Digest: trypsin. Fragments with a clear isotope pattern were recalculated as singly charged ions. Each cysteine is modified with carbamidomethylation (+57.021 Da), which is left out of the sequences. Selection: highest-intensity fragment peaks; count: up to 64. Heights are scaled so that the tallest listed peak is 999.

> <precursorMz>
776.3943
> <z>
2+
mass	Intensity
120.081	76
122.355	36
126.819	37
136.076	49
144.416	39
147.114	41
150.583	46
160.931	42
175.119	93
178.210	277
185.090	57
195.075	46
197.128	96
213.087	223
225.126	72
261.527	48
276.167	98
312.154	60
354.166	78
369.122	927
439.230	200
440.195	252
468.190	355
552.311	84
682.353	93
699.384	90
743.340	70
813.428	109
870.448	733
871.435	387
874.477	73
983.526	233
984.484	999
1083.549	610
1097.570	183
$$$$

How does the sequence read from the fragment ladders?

The precursor has m/z 776.3943 and charge 2+, which gives a neutral mass of 1550.774 Da.

y-ion ladder, read starting at the C-terminus, from H2O plus a proton (19.018):
y1 175.119: +156.101 = R
y2 276.167: +101.048 = T
y3 439.230: +163.063 = Y
y4 552.311: +113.081 = L/I
y5 699.384: +147.073 = F
y6 813.428: +114.044 = N
y7 870.448: +57.020 = G
y8 983.526: +113.078 = L/I
y9 1097.570: +114.044 = N
Difference between MH+ and the last y ion: 454.21 = a stretch that the mass alone does not identify

The b ladder begins at 1.007 (a proton) and is read from the N-terminus:
b? 225.126: +224.119 = a stretch that the mass alone does not identify
b? 354.166: +129.040 = E

Joining the ladders at b 354.166 and y 1097.570: 101.05 = T

Sequence with mass gaps: (224.119 Da)ETNLGNFLYTR. Leu and Ile weigh the same, so both are written L.

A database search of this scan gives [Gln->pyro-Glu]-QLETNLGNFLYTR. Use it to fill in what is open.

224.119 = [Gln->pyro-Glu]-QL (calculated 224.116)
The whole peptide comes to 1550.773 Da, against 1550.774 measured.

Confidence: 99%
Assignments:
120.081	Imm-F
136.076	Imm-Y
175.119	y1+
197.128	a2+
225.126	b2+
276.167	y2+
354.166	b3+
439.230	y3+
552.311	y4+
699.384	y5+
813.428	y6+
870.448	y7+
983.526	y8+
1097.570	y9+